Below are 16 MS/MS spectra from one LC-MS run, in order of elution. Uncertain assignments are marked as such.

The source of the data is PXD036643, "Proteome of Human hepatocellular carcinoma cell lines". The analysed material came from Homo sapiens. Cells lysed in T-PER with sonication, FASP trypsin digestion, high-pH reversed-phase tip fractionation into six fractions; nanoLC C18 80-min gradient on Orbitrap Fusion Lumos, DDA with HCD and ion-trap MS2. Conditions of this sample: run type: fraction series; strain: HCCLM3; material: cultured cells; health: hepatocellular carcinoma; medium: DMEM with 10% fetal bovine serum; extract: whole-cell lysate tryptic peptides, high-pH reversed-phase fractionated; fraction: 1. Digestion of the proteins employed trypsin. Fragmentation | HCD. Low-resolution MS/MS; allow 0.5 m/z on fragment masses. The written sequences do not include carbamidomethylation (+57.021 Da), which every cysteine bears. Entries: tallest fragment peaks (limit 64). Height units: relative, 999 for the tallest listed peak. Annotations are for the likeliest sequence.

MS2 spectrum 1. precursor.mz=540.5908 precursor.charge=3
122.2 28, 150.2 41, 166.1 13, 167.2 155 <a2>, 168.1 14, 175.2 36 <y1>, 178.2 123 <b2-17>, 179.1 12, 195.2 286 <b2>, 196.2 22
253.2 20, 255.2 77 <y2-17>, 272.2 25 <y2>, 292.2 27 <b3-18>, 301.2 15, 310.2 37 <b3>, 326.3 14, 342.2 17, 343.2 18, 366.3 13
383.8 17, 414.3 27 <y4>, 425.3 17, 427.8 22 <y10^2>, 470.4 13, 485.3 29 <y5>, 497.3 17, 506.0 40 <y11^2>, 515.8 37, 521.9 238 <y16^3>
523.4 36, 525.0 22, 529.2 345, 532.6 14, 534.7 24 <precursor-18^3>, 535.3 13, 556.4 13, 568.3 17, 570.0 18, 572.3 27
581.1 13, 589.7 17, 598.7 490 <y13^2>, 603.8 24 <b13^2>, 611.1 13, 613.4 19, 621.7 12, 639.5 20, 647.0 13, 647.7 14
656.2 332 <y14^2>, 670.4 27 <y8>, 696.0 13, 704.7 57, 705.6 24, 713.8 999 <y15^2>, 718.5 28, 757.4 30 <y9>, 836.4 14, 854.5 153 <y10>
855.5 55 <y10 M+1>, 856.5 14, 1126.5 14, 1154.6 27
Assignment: GHDDGQRPSGGAAAAPR
Posterior probability: 0.99
Theoretical neutral mass: 1618.7560 Da
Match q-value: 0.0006
Precursor neutral mass: 1618.751 Da
Residues the ladder does not order: G5-Q6, G10-A12

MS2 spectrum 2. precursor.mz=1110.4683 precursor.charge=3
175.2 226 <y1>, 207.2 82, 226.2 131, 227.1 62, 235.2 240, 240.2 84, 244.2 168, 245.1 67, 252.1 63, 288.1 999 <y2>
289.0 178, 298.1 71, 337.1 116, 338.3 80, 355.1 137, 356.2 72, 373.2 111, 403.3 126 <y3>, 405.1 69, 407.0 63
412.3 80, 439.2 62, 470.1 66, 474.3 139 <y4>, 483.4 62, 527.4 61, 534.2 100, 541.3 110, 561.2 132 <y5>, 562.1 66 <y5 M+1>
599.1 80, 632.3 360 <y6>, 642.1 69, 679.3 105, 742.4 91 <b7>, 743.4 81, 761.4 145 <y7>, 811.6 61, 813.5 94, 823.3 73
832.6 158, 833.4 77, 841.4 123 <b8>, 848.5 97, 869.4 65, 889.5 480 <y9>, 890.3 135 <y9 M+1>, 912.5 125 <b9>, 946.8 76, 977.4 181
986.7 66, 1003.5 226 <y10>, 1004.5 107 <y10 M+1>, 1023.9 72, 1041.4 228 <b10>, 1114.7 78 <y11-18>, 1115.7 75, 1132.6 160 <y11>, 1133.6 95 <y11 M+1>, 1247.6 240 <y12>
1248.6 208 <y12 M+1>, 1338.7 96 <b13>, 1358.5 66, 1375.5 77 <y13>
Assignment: TAM[+15.9949]STPHVAEPAEN[+0.9840]EQDEQDENGAEASADLR
Posterior probability: 0.25
Other contenders: TAM[+15.9949]STPHVAEPAENEQDEQDEN[+0.9840]GAEASADLR (prob. 0.10); TAM[+15.9949]STPHVAEPAENEQ[+0.9840]DEQDENGAEASADLR (prob. 0.05); another sequence or form (prob. 0.60)
Too few site-determining ions to place the modification firmly.
Precursor neutral mass: 3328.383 Da

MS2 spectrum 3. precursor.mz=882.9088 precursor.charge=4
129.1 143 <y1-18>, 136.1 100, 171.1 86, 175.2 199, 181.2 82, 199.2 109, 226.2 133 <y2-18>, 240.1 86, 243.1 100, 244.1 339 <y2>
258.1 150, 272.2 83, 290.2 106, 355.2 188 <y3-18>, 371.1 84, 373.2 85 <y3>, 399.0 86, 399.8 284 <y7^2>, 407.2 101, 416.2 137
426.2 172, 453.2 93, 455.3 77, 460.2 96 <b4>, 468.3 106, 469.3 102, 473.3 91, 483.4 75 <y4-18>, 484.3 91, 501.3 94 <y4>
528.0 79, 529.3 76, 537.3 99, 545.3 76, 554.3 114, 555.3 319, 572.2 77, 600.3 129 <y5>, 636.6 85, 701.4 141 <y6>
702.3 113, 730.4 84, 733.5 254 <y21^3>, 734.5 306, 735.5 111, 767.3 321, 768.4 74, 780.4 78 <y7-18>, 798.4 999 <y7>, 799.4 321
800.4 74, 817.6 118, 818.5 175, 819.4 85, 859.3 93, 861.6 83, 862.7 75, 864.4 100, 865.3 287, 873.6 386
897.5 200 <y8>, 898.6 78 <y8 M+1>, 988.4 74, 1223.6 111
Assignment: SENENQEQIEESKEQQEPSSGGSVVPTVQEPK via the M+1 peak
Posterior probability: 0.85
Other contenders: another sequence or form (prob. 0.15)
Theoretical neutral mass: 3526.6183 Da
Precursor neutral mass: 3527.606 Da (M+1 peak)
Residues the ladder does not order: S1-E4, N5-E11, S12-V24, P31-K32

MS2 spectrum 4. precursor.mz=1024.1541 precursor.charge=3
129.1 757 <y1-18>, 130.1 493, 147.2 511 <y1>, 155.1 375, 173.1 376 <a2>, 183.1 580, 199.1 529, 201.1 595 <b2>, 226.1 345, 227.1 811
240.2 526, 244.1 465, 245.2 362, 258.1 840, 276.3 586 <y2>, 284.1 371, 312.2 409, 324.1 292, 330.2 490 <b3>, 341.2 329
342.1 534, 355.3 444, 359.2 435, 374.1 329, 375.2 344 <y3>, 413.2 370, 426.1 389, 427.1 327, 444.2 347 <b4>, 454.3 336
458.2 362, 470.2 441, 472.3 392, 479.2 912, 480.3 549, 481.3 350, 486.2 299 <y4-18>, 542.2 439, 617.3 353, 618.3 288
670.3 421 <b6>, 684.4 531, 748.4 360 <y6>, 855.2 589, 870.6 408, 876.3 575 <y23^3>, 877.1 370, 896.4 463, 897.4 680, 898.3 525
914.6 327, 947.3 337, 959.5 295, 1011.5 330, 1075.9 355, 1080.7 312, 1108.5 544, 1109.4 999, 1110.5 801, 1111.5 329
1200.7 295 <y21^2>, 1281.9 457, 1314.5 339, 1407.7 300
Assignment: EAENPEGEEKEAATLEVERPLPM[+15.9949]EVEK via the M+1 peak
Posterior probability: 0.40
Other contenders: another sequence or form (prob. 0.60)
Precursor neutral mass: 3069.440 Da (M+1 peak)

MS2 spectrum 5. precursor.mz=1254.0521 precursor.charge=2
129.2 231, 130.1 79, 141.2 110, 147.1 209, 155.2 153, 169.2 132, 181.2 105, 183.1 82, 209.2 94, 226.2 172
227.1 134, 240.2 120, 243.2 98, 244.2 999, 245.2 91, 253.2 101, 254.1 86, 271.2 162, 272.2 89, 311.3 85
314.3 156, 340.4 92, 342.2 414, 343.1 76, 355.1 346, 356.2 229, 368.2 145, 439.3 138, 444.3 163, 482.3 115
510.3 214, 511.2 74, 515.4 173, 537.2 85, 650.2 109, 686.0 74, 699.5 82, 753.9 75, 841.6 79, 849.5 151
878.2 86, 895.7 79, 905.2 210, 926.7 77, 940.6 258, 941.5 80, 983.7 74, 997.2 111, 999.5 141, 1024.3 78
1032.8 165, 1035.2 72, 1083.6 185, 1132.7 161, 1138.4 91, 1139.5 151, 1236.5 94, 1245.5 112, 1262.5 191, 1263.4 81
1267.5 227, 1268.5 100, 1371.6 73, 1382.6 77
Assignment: no reliable match
Precursor neutral mass: 2506.090 Da

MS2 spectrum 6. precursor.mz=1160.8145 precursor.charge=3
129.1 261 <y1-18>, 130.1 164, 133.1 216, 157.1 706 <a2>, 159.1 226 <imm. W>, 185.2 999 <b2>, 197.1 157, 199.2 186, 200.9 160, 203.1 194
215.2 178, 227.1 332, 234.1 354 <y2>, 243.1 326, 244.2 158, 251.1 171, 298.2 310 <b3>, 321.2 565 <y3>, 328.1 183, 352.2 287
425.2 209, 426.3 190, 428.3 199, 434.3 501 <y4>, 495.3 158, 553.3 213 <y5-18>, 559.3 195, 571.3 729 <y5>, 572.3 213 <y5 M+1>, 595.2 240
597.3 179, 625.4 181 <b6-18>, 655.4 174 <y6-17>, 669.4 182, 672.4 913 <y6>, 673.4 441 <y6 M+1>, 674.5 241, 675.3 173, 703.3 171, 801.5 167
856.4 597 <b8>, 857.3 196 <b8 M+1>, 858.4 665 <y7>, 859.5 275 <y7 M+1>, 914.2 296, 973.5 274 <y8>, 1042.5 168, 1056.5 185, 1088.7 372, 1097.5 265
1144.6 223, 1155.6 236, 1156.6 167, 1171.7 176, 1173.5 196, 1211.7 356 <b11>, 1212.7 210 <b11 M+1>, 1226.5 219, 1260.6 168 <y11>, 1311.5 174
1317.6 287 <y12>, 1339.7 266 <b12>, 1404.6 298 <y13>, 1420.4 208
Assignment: IALESEGRPEEQMESDN[+0.9840]CSGGDDDWTHLSSK
Posterior probability: 0.80
Other contenders: another sequence or form (prob. 0.20)
Precursor neutral mass: 3479.422 Da

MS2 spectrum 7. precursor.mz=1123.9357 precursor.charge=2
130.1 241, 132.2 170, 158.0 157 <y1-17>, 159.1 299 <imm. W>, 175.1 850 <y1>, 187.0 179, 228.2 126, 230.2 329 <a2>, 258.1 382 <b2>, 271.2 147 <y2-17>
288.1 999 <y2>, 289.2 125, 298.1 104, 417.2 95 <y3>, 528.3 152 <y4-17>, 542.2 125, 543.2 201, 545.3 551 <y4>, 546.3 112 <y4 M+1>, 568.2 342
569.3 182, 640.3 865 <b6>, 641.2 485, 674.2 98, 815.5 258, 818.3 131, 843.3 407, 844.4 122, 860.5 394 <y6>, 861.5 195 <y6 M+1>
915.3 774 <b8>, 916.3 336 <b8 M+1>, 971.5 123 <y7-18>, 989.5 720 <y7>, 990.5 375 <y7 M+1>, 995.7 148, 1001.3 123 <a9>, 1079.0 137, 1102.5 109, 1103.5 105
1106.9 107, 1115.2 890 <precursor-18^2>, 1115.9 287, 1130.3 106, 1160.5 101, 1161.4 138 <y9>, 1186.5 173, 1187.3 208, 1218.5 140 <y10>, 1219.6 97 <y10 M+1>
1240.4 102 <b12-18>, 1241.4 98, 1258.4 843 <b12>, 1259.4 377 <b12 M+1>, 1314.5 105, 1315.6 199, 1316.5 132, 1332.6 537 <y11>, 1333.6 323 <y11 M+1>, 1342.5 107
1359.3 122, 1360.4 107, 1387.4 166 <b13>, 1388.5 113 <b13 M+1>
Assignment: AWSTGDCDNGGDEWEQEIR, carrying a sodium ion in place of a proton (+21.982 Da) at an undetermined site
Posterior probability: 0.90
Precursor neutral mass: 2245.857 Da

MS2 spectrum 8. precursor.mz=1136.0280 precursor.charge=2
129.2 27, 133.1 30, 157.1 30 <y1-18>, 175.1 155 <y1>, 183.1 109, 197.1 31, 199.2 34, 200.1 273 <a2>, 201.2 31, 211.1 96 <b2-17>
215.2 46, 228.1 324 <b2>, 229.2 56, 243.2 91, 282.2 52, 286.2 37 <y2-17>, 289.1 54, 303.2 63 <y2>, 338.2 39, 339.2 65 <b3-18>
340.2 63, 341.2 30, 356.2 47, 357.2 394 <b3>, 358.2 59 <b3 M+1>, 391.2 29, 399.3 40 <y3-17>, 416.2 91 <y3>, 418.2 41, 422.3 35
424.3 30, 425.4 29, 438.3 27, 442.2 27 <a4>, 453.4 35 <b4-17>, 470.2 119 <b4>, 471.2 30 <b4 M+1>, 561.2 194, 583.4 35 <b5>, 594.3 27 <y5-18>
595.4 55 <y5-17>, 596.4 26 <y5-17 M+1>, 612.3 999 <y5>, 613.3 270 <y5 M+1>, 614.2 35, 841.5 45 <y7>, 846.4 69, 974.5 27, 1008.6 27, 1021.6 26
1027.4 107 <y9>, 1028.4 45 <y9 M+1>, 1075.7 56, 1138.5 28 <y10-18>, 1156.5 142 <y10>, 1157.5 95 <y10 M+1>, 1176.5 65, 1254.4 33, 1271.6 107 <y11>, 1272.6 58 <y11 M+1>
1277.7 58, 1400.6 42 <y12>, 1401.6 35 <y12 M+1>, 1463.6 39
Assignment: NIELICQEN[+0.9840]EGENDPVLQR
Posterior probability: 0.98
Theoretical neutral mass: 2270.0485 Da
Precursor neutral mass: 2270.041 Da
Residues the ladder does not order: N1-I2, C6-Q7, G11-E12, N13-D14, P15-V16

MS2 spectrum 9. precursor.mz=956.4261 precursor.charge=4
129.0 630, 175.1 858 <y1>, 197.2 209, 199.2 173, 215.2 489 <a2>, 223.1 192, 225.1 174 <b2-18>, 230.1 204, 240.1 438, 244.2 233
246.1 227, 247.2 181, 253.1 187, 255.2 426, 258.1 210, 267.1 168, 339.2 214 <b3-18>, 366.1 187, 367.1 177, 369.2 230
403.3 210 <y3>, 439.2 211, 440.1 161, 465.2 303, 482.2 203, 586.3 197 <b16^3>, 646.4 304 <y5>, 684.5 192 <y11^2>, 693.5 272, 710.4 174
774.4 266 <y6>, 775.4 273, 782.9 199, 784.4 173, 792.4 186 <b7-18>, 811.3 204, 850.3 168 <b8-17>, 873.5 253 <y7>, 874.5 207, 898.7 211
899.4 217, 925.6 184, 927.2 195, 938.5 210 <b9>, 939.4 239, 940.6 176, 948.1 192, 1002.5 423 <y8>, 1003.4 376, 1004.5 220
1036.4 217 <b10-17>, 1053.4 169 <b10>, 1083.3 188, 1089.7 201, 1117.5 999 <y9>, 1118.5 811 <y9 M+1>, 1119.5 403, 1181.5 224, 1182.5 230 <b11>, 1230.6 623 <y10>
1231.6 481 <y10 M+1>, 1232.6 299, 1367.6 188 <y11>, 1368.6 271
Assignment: ELNSNHDGADETSEKEQQEAIEHIDEVQNEIDR via the M+1 peak
Posterior probability: 0.80
Other contenders: ELNSN[+0.9840]HDGADETSEKEQQEAIEHIDEVQNEIDR (prob. 0.05); another sequence or form (prob. 0.15)
Precursor neutral mass: 3821.675 Da (M+1 peak)

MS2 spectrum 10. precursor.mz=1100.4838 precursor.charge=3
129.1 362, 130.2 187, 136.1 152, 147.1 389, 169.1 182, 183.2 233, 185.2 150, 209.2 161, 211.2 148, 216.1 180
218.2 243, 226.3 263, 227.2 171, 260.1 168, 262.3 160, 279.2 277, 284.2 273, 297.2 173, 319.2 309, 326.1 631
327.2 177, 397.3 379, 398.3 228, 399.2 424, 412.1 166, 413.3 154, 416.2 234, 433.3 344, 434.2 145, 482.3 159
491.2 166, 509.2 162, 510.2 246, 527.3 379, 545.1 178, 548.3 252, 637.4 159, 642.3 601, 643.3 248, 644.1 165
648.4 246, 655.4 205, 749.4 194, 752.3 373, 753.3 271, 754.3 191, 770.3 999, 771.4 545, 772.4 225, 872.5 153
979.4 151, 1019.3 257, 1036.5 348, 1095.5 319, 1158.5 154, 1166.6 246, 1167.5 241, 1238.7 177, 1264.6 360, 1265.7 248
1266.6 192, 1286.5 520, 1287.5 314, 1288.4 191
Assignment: no reliable match
Precursor neutral mass: 3298.430 Da

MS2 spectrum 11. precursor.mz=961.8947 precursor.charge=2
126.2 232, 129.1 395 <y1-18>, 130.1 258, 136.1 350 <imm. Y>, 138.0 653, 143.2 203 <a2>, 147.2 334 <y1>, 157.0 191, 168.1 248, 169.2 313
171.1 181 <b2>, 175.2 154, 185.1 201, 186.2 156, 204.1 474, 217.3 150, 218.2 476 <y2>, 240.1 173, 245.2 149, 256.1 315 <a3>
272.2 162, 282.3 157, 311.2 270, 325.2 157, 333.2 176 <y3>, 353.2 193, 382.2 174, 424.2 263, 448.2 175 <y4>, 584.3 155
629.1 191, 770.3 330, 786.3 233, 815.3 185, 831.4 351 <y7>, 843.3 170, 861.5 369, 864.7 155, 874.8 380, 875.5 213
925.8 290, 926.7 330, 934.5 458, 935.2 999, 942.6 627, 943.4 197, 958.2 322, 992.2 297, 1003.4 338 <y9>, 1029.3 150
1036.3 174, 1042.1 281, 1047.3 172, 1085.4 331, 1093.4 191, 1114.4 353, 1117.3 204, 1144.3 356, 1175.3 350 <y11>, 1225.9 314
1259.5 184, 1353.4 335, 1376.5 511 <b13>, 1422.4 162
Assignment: LGIYDADGDGDFDVDDAK, carrying a sodium ion in place of a proton (+21.982 Da) at an undetermined site
Posterior probability: 0.90
Precursor neutral mass: 1921.775 Da

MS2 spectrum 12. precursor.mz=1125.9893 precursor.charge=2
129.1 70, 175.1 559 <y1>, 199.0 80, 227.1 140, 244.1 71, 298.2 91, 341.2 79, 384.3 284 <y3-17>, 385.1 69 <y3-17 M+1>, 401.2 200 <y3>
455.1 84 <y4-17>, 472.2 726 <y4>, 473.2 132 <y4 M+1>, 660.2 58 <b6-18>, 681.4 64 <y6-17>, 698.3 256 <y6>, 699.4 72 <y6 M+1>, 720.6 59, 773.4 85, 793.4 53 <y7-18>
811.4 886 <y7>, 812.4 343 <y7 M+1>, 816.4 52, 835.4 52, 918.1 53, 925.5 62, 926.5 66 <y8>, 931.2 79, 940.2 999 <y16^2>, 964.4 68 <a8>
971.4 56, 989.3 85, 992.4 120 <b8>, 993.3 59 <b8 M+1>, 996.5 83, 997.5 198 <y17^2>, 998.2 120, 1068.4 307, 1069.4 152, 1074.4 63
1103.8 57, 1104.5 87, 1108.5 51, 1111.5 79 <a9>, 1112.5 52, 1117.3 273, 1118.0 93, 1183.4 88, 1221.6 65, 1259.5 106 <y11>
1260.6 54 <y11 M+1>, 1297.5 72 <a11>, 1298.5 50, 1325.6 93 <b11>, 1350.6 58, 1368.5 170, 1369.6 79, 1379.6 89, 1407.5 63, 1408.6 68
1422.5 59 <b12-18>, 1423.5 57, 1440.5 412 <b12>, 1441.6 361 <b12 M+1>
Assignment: KEDGTFYEFGEDIPEAPER with a sodium ion in place of a proton (+21.982 Da); the site is not settled
Posterior probability: 0.90
Precursor neutral mass: 2249.964 Da

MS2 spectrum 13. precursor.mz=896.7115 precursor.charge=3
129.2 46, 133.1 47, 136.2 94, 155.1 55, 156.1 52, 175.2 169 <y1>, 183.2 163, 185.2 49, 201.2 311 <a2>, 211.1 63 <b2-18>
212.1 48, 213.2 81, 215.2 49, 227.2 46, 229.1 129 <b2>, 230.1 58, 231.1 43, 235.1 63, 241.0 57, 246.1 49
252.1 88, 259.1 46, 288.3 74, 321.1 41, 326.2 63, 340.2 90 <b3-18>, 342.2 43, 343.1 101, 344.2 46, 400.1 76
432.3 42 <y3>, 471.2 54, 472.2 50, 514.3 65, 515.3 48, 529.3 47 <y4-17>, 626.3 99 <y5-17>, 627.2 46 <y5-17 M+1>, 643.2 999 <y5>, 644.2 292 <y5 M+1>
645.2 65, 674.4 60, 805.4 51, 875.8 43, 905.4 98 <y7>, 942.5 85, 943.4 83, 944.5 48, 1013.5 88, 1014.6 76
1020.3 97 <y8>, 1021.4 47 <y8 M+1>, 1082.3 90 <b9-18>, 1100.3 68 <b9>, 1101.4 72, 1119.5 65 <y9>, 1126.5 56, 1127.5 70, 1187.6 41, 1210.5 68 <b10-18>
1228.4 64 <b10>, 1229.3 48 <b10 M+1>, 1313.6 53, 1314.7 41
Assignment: EVEETDEMDQVELVDFDPNQER with a sodium ion in place of a proton (+21.982 Da) (unlocalised)
Posterior probability: 0.40
Other contenders: another sequence or form (prob. 0.60)
Precursor neutral mass: 2687.113 Da

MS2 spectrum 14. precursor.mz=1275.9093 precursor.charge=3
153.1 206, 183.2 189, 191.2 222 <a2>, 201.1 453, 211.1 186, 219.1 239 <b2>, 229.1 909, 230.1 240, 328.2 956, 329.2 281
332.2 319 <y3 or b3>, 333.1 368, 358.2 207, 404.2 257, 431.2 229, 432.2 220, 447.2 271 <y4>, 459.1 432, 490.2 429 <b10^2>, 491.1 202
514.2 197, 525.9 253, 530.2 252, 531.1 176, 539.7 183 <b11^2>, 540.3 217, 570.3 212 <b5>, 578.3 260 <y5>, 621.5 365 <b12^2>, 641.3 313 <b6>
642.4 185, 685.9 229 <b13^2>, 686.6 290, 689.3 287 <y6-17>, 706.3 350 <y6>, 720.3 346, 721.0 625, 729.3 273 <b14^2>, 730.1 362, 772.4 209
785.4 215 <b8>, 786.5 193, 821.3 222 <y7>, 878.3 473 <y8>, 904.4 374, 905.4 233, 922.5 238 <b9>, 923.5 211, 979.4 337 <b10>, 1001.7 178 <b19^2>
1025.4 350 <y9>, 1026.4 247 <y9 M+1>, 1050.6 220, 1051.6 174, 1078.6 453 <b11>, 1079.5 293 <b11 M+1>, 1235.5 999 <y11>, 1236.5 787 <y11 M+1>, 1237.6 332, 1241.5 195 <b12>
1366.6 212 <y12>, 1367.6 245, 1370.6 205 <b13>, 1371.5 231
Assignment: AFITHAGSHGVYESICN[+0.9840]GVPMVMMPLFGDQMDNAK
Posterior probability: 0.98
Theoretical neutral mass: 3824.7129 Da
Precursor neutral mass: 3824.706 Da
Residues the ladder does not order: A1-F2, I3-H5, G7-S8, I15-V19, P20-M23, P25-L26, D32-K35

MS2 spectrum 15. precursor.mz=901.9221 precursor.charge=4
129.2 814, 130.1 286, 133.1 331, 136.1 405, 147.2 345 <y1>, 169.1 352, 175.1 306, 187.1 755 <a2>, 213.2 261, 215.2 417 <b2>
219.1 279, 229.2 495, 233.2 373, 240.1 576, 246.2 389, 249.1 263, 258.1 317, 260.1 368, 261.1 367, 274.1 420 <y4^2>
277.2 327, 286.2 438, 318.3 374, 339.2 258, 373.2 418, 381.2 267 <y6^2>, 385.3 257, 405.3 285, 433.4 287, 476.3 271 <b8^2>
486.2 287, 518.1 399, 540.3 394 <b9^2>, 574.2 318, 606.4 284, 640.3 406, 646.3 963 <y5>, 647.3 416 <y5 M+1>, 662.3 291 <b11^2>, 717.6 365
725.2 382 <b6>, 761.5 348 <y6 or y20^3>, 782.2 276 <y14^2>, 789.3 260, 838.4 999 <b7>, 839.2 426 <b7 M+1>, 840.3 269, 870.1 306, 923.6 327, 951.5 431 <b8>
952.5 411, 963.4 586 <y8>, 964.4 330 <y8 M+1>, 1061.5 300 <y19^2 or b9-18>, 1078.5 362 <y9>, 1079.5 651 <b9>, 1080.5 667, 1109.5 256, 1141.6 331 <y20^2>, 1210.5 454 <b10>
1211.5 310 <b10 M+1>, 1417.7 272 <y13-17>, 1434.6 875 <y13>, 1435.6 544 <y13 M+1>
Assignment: DVMQNHLLQMLCLVAM[+15.9949]EKPASTN[+0.9840]SDDVRDEK
Posterior probability: 0.90
Theoretical neutral mass: 3603.6677 Da
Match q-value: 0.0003
Precursor neutral mass: 3603.659 Da
Residues the ladder does not order: D1-V2, M3-H6, C12-E17, P19-T22, S24-D25, R28-E30

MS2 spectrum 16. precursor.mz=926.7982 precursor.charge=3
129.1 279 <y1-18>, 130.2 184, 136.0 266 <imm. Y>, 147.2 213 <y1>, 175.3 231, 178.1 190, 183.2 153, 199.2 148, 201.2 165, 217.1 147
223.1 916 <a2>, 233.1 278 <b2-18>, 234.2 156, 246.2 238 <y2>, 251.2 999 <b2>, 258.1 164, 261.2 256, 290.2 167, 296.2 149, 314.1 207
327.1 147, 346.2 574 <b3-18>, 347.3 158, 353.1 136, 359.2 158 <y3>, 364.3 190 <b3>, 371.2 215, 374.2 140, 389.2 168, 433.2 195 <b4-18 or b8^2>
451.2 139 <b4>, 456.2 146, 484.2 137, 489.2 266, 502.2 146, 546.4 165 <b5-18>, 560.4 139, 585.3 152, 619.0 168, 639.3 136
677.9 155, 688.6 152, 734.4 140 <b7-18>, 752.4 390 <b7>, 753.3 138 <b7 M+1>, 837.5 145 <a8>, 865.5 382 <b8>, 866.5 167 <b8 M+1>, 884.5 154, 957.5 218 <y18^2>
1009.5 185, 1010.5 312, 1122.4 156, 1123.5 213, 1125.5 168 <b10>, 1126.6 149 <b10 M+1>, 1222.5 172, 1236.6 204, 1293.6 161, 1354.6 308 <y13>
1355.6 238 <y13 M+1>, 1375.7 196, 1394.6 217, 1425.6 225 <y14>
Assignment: HLLSLMGIPYLDAPSEAEASCAALVK plus a sodium ion in place of a proton (+21.982 Da), site not determined
Posterior probability: 0.40
Other contenders: another sequence or form (prob. 0.60)
Precursor neutral mass: 2777.373 Da